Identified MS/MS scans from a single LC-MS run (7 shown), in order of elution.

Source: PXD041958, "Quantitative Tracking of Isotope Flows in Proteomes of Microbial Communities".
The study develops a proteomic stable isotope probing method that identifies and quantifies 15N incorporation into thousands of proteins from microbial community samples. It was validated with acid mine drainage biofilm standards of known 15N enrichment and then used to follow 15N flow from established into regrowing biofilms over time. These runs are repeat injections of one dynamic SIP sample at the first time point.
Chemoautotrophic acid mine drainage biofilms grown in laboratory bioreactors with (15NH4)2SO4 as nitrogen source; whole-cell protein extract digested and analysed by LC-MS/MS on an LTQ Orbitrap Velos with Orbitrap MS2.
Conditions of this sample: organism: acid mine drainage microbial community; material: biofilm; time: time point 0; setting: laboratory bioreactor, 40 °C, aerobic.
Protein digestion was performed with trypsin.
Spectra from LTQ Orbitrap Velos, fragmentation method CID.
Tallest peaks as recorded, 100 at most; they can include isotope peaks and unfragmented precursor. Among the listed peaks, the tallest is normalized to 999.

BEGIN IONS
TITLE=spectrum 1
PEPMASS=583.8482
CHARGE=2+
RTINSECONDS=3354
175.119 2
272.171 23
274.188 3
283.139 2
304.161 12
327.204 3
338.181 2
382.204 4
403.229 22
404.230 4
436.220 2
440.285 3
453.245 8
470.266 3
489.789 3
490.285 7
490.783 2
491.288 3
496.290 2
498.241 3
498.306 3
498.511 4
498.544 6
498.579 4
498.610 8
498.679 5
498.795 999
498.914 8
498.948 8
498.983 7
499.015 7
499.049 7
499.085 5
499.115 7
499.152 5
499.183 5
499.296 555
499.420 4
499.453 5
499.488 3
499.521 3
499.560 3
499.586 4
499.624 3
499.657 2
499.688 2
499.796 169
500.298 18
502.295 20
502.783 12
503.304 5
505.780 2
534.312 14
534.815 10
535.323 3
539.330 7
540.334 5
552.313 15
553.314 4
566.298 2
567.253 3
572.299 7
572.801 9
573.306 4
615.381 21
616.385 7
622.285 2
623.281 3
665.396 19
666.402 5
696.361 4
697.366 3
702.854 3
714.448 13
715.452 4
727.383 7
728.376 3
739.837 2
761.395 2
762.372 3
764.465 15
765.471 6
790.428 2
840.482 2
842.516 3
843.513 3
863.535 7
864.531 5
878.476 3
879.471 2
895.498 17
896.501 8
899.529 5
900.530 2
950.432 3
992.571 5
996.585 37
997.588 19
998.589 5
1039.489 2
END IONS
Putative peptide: VAPGQVLVVER
Assignment confidence: high
Chemical formula: C52H91N15O15
Mass error: -0.1 ppm
Matched peaks: 175.119 y1; 283.139 PGQ internal; 304.161 y2; 403.229 y3; 404.230 y3 iso1; 436.220 b5-17; 440.285 QVLV internal; 453.245 b5; 489.789 y9-18(2+); 490.285 y9-17(2+); 490.783 y9-17(2+) iso1; 498.795 y9(2+); 502.295 y4; 534.312 y10(2+); 534.815 y10(2+) iso1; 552.313 b6; 553.314 b6 iso1; 615.381 y5; 616.385 y5 iso1; 665.396 b7; 666.402 b7 iso1; 714.448 y6; 715.452 y6 iso1; 764.465 b8; 765.471 b8 iso1; 863.535 b9; 864.531 b9 iso1; 899.529 y8; 900.530 y8 iso1; 992.571 b10; 996.585 y9; 997.588 y9 iso1; 998.589 y9 iso2

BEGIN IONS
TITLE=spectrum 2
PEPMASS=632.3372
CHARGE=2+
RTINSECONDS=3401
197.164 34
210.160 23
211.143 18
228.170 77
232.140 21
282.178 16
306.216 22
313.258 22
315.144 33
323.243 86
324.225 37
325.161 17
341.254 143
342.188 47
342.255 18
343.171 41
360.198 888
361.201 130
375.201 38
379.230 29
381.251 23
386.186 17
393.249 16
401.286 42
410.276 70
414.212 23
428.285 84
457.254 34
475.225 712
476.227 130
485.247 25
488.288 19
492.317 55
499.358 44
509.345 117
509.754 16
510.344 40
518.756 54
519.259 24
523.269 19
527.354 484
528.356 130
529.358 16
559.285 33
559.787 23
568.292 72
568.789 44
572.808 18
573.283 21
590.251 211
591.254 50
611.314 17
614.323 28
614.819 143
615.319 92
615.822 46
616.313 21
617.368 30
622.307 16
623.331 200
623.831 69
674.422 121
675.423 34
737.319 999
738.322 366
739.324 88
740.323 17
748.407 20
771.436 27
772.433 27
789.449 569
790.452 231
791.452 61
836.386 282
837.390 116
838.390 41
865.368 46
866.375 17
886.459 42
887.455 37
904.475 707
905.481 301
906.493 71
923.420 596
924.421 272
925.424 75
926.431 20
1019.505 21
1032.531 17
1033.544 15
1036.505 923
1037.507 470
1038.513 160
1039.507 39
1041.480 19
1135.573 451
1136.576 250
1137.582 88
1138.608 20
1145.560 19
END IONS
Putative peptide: KVLSVFDDQGR
Assignment confidence: high
Chemical formula: C55H90N16O18
Mass error: -1.6 ppm
Matched peaks: 210.160 b2-18; 211.143 b2-17; 228.170 b2; 232.140 y2; 313.258 a3; 323.243 b3-18; 324.225 b3-17; 341.254 b3; 342.188 y3-18; 342.255 b3 iso1; 343.171 y3-17; 360.198 y3; 361.201 y3 iso1; 410.276 b4-18; 428.285 b4; 475.225 y4; 476.227 y4 iso1; 499.358 a5; 509.345 b5-18; 509.754 y9-18(2+); 510.344 b5-18 iso1; 518.756 y9(2+); 519.259 y9(2+) iso1; 527.354 b5; 528.356 b5 iso1; 529.358 b5 iso2; 559.285 y10-18(2+); 559.787 y10-18(2+) iso1; 568.292 y10(2+); 568.789 y10(2+) iso1; 590.251 y5; 591.254 y5 iso1; 623.331 precursor-18(2+); 623.831 precursor-18(2+) iso1; 674.422 b6; 675.423 b6 iso1; 737.319 y6; 738.322 y6 iso1; 739.324 y6 iso2; 740.323 y6 iso3; 771.436 b7-18; 772.433 b7-18 iso1; 789.449 b7; 790.452 b7 iso1; 791.452 b7 iso2; 836.386 y7; 837.390 y7 iso1; 838.390 y7 iso2; 886.459 b8-18; 887.455 b8-18 iso1; 904.475 b8; 905.481 b8 iso1; 923.420 y8; 924.421 y8 iso1; 925.424 y8 iso2; 926.431 y8 iso3; 1032.531 b9; 1036.505 y9; 1037.507 y9 iso1; 1038.513 y9 iso2; 1135.573 y10; 1136.576 y10 iso1; 1137.582 y10 iso2

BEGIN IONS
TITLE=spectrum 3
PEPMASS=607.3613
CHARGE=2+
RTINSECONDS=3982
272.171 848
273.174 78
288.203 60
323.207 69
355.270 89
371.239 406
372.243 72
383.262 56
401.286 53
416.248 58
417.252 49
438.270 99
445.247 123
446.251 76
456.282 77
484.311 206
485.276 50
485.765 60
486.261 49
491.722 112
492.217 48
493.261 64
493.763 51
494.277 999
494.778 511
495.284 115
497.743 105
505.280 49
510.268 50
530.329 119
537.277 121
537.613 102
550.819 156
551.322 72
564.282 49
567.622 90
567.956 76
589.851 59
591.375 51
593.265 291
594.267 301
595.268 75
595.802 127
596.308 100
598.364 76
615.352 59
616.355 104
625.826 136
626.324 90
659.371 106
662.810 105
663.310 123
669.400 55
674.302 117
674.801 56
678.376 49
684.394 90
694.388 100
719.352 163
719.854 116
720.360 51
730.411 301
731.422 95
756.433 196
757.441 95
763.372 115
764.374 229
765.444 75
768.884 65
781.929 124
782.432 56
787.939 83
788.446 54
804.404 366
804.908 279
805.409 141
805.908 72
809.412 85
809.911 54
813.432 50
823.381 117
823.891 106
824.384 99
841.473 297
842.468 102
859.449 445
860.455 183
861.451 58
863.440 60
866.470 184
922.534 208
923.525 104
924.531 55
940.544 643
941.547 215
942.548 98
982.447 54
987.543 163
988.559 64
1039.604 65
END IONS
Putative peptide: LLKEAEELIR
Assignment confidence: high
Chemical formula: C54H96N14O17
Mass error: +0.2 ppm
Matched peaks: 288.203 y2; 355.270 b3; 401.286 y3; 484.311 b4; 485.276 y8-18(2+); 485.765 y8-17(2+); 494.277 y8(2+); 494.778 y8(2+) iso1; 495.284 y8(2+) iso2; 530.329 y4; 550.819 y9(2+); 551.322 y9(2+) iso1; 659.371 y5; 684.394 b6; 730.411 y6; 813.432 b7; 859.449 y7; 860.455 y7 iso1; 861.451 y7 iso2; 987.543 y8; 1039.604 b9

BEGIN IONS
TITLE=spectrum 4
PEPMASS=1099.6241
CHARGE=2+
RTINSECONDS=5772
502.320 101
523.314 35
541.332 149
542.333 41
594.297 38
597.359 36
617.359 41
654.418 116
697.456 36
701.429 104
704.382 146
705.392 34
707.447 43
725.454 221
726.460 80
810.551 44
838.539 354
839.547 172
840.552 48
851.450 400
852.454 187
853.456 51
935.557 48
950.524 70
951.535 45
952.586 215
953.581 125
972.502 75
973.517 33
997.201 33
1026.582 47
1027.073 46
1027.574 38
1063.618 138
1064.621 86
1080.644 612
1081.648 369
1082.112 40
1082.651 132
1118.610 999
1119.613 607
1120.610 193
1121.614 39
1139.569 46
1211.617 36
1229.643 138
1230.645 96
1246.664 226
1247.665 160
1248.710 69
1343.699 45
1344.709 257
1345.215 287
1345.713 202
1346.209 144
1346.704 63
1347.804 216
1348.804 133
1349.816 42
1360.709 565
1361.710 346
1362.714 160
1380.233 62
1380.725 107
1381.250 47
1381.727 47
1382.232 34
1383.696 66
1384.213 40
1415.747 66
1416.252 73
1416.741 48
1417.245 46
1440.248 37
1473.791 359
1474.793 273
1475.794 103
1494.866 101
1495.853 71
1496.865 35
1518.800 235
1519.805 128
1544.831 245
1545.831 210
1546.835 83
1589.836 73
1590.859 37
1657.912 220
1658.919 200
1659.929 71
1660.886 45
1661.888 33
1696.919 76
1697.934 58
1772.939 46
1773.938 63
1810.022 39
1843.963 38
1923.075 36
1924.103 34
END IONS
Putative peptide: KILADLALNQPAVFSDLLEK
Assignment confidence: high
Chemical formula: C101H168N24O30
Mass error: -1.0 ppm
Matched peaks: 502.320 y4; 523.314 b5-18; 541.332 b5; 542.333 b5 iso1; 617.359 y5; 654.418 b6; 697.456 a7; 704.382 y6; 707.447 b7-18; 725.454 b7; 726.460 b7 iso1; 838.539 b8; 839.547 b8 iso1; 840.552 b8 iso2; 851.450 y7; 852.454 y7 iso1; 853.456 y7 iso2; 935.557 b9-17; 950.524 y8; 951.535 y8 iso1; 952.586 b9; 953.581 b9 iso1; 1026.582 b19(2+); 1063.618 b10-17; 1064.621 b10-17 iso1; 1080.644 b10; 1081.648 b10 iso1; 1082.651 b10 iso2; 1118.610 y10; 1119.613 y10 iso1; 1120.610 y10 iso2; 1121.614 y10 iso3; 1229.643 y11-17; 1230.645 y11-17 iso1; 1246.664 y11; 1247.665 y11 iso1; 1248.710 b12; 1343.699 y12-17; 1347.804 b13; 1348.804 b13 iso1; 1349.816 b13 iso2; 1360.709 y12; 1361.710 y12 iso1; 1362.714 y12 iso2; 1473.791 y13; 1474.793 y13 iso1; 1475.794 y13 iso2; 1494.866 b14; 1544.831 y14; 1545.831 y14 iso1; 1546.835 y14 iso2; 1657.912 y15; 1658.919 y15 iso1; 1659.929 y15 iso2; 1696.919 b16; 1697.934 b16 iso1; 1772.939 y16; 1773.938 y16 iso1; 1810.022 b17; 1843.963 y17; 1923.075 b18

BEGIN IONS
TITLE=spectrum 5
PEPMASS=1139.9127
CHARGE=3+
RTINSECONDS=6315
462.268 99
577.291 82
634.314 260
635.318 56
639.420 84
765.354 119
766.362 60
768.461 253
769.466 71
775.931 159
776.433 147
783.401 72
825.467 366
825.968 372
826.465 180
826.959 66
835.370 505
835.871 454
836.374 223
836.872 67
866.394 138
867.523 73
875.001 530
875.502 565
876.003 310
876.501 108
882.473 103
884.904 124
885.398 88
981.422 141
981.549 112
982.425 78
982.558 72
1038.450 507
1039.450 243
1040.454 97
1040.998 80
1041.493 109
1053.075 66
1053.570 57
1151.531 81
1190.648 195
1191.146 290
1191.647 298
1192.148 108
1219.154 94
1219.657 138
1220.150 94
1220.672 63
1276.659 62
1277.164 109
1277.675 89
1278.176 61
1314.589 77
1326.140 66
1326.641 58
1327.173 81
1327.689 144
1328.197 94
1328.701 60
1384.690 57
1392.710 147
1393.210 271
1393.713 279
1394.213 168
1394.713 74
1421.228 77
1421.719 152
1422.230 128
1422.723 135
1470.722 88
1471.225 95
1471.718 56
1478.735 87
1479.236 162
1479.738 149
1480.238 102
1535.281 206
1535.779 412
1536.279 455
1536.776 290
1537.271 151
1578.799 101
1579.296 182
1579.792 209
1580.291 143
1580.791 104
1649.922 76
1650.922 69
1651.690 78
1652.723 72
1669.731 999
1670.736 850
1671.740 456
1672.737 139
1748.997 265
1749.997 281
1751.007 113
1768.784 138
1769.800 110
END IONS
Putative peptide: KAGGVILEPIMNVEVVVPEEYLGDTMGDLSSR
Assignment confidence: high
Chemical formula: C149H245N37O50S2
Mass error: -1.3 ppm
Matched peaks: 462.268 y4; 577.291 y5; 634.314 y6; 635.318 y6 iso1; 639.420 b7; 765.354 y7; 766.362 y7 iso1; 768.461 b8; 769.466 b8 iso1; 775.931 b15(2+); 776.433 b15(2+) iso1; 825.467 b16(2+); 825.968 b16(2+) iso1; 826.465 b16(2+) iso2; 835.370 y15(2+); 835.871 y15(2+) iso1; 836.374 y15(2+) iso2; 836.872 y15(2+) iso3; 866.394 y8; 875.001 b17(2+); 875.502 b17(2+) iso1; 876.003 b17(2+) iso2; 876.501 b17(2+) iso3; 884.904 y16(2+); 885.398 y16(2+) iso1; 981.422 y9; 982.425 y9 iso1; 1038.450 y10; 1039.450 y10 iso1; 1040.454 y10 iso2; 1151.531 y11; 1190.648 b22(2+); 1191.146 b22(2+) iso1; 1191.647 b22(2+) iso2; 1192.148 b22(2+) iso3; 1219.154 b23(2+); 1219.657 b23(2+) iso1; 1220.150 b23(2+) iso2; 1276.659 b24(2+); 1277.164 b24(2+) iso1; 1277.675 b24(2+) iso2; 1278.176 b24(2+) iso3; 1314.589 y12; 1327.173 b25(2+); 1392.710 b26(2+); 1393.210 b26(2+) iso1; 1393.713 b26(2+) iso2; 1394.213 b26(2+) iso3; 1421.228 b27(2+); 1421.719 b27(2+) iso1; 1422.230 b27(2+) iso2; 1422.723 b27(2+) iso3; 1478.735 b28(2+); 1479.236 b28(2+) iso1; 1479.738 b28(2+) iso2; 1480.238 b28(2+) iso3; 1535.281 b29(2+); 1535.779 b29(2+) iso1; 1536.279 b29(2+) iso2; 1536.776 b29(2+) iso3; 1578.799 b30(2+); 1579.296 b30(2+) iso1; 1579.792 b30(2+) iso2; 1580.291 b30(2+) iso3; 1649.922 b16; 1650.922 b16 iso1; 1652.723 y15-17; 1669.731 y15; 1670.736 y15 iso1; 1671.740 y15 iso2; 1672.737 y15 iso3; 1748.997 b17; 1749.997 b17 iso1; 1751.007 b17 iso2; 1768.784 y16; 1769.800 y16 iso1

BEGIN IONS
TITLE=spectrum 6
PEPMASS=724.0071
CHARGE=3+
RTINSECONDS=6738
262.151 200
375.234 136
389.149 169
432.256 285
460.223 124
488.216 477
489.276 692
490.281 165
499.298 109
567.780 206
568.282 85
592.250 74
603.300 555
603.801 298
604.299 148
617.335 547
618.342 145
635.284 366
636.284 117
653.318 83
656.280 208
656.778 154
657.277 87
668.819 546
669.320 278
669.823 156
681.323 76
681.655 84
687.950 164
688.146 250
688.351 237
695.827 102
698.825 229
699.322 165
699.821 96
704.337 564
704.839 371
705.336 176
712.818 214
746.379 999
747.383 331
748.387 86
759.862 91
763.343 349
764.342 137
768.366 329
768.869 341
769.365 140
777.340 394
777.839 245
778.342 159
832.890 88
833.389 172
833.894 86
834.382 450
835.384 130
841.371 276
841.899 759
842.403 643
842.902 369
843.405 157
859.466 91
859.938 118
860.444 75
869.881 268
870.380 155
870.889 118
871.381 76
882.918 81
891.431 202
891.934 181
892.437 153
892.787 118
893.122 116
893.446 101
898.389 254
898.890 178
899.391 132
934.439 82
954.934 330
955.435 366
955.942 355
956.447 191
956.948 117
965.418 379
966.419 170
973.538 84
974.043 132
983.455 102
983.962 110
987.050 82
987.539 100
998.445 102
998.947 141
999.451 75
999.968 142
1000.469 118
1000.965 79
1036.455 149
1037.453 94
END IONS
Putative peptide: GAMEVFQAMAM(ox)QLEQGGLSR
Assignment confidence: high
Chemical formula: C90H148N26O30S3
Mass error: -1.0 ppm
Matched peaks: 262.151 y2; 375.234 y3; 389.149 b4; 432.256 y4; 460.223 a5; 488.216 b5; 489.276 y5; 490.281 y5 iso1; 567.780 y10(2+); 568.282 y10(2+) iso1; 603.300 y11(2+); 603.801 y11(2+) iso1; 604.299 y11(2+) iso2; 617.335 y6; 618.342 y6 iso1; 635.284 b6; 636.284 b6 iso1; 668.819 y12(2+); 669.320 y12(2+) iso1; 669.823 y12(2+) iso2; 681.323 y18(3+); 681.655 y18(3+) iso1; 695.827 y13-17(2+); 704.337 y13(2+); 704.839 y13(2+) iso1; 705.336 y13(2+) iso2; 746.379 y7; 747.383 y7 iso1; 748.387 y7 iso2; 759.862 y14-17(2+); 763.343 b7; 764.342 b7 iso1; 768.366 y14(2+); 768.869 y14(2+) iso1; 769.365 y14(2+) iso2; 832.890 y15-18(2+); 833.389 y15-17(2+); 833.894 y15-17(2+) iso1; 834.382 b8; 835.384 b8 iso1; 841.899 y15(2+); 842.403 y15(2+) iso1; 842.902 y15(2+) iso2; 843.405 y15(2+) iso3; 859.466 y8; 882.918 y16-17(2+); 891.431 y16(2+); 891.934 y16(2+) iso1; 892.437 y16(2+) iso2; 965.418 b9; 966.419 b9 iso1; 1036.455 b10; 1037.453 b10 iso1

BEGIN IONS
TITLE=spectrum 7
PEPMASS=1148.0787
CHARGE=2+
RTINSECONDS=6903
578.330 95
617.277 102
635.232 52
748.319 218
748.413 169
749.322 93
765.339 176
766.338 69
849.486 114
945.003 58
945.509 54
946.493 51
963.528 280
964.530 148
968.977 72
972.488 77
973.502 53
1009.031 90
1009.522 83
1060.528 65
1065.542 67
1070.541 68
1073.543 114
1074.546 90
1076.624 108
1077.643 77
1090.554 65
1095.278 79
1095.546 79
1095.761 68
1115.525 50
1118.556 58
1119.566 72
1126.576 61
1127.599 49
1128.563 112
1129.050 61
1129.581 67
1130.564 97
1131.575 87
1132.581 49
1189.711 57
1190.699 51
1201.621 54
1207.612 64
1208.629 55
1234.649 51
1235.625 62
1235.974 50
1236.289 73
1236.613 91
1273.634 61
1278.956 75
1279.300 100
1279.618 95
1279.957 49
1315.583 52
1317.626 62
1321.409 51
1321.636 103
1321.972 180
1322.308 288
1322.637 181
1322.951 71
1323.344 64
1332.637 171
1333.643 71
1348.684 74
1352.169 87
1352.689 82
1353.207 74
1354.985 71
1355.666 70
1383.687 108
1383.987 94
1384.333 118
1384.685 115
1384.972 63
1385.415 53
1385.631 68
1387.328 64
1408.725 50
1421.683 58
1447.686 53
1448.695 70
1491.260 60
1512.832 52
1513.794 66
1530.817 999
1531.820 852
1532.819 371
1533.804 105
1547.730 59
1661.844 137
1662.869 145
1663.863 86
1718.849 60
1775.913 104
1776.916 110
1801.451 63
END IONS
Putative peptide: FMGALNMPDELINTGINIFGK
Assignment confidence: high
Chemical formula: C103H163N25O30S2
Mass error: -0.5 ppm
Matched peaks: 578.330 y5; 617.277 b6-17; 748.319 b7-17; 749.322 b7-17 iso1; 765.339 b7; 766.338 b7 iso1; 849.486 y8; 945.003 y17(2+); 945.509 y17(2+) iso1; 946.493 y9-17; 963.528 y9; 964.530 y9 iso1; 1009.031 y19(2+); 1065.542 y20-18(2+); 1076.624 y10; 1189.711 y11; 1315.583 b12-17; 1332.637 b12; 1333.643 b12 iso1; 1512.832 y14-18; 1513.794 y14-17; 1530.817 y14; 1531.820 y14 iso1; 1532.819 y14 iso2; 1547.730 b14; 1661.844 y15; 1775.913 y16; 1776.916 y16 iso1